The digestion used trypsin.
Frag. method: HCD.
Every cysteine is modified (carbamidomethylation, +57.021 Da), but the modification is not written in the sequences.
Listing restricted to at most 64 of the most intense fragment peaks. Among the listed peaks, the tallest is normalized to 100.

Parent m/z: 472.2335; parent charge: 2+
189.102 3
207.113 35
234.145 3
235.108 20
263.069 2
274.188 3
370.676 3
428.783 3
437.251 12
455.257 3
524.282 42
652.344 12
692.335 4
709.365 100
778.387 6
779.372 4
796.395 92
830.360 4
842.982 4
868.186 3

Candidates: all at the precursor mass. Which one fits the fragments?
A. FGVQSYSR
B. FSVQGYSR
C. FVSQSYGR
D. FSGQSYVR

The answer is D, FSGQSYVR. Matching the b and y ions to the spectrum gives 1 for A, 3 for B, 1 for C and 7 for D.

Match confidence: 99%
Peaks accounted for: 207.113 = a2; 235.108 = b2; 274.188 = y2; 437.251 = y3; 524.282 = y4; 652.344 = y5; 692.335 = y6-NH3; 709.365 = y6; 778.387 = y7-H2O; 779.372 = y7-NH3; 796.395 = y7